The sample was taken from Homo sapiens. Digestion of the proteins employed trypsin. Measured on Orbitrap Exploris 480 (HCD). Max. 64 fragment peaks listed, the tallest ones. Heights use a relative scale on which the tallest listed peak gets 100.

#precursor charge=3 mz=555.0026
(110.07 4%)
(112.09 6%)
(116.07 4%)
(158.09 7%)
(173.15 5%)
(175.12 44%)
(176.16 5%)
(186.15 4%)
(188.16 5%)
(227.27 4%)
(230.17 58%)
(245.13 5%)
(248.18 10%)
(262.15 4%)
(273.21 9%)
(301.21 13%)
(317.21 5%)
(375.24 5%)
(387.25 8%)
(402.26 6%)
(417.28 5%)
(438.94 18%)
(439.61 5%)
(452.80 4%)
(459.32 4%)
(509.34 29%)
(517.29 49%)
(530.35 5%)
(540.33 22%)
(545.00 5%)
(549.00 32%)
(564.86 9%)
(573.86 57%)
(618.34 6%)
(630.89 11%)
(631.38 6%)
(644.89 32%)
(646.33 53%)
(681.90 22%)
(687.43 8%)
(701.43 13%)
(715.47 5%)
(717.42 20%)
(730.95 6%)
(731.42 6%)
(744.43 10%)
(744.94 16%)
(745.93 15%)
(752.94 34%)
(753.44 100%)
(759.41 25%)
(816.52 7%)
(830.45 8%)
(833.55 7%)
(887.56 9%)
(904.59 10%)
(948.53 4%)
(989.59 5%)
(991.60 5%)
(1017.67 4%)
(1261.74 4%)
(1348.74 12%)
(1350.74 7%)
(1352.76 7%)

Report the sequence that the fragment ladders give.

The precursor's neutral mass is 1661.986 Da, given m/z 555.0026 and charge 3+.

From a start of water plus a proton (19.018), the y ions read from the C-terminal end:
y1 175.12: +156.10 = R
y2 262.15: +87.03 = S
y3 375.24: +113.09 = L/I
y5 833.55: +458.31 = a gap consistent with K(+229.16) + T
y6 904.59: +71.04 = A
y7 1017.67: +113.08 = L/I
y9 1261.74: +244.07 = a gap consistent with D + E, or M(+15.99) + P
Delta (MH+ - last y): 401.25 = a gap consistent with A + T, after taking off the terminal +229.16

b series read N-terminus first; origin at a proton (1.007):
b1 301.21: +300.20 = A with the terminal +229.16
b2 402.26: +101.05 = T
b3 517.29: +115.03 = D
b4 646.33: +129.04 = E
b5 759.41: +113.08 = L/I
b6 830.45: +71.04 = A

So far the sequence reads [TMT6plex]-ATDELA[gap 458.31]LSR, with masses in place of the unread parts. Mass does not tell L from I, so L stands for either.

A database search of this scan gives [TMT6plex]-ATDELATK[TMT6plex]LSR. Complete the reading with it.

458.31 = TK[TMT6plex] (calculated 458.306)
Its calculated mass is 1661.972 Da, and the precursor gives 1661.986.

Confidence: firm
Peak annotations:
175.12: y(1)
262.15: y(2)
375.24: y(3)
833.55: y(5)
417.28: y(5)^2+
904.59: y(6)
452.80: y(6)^2+
1017.67: y(7)
509.34: y(7)^2+
573.86: y(8)^2+
1261.74: y(9)
631.38: y(9)^2+
681.90: y(10)^2+
301.21: b(1)
402.26: b(2)
517.29: b(3)
646.33: b(4)
759.41: b(5)
830.45: b(6)
644.89: b(8)^2+
701.43: b(9)^2+
744.94: b(10)^2+
158.09: y(1)-17
245.13: y(2)-17
715.47: y(4)-17
816.52: y(5)-17
887.56: y(6)-17
564.86: y(8)-18^2+
273.21: a(1)
618.34: a(4)
731.42: a(5)
549.00: precursor-18^3+
459.32: internal TK[TMT6plex]
530.35: internal ATK[TMT6plex]
112.09: imm. R-17
230.17: cleaved tag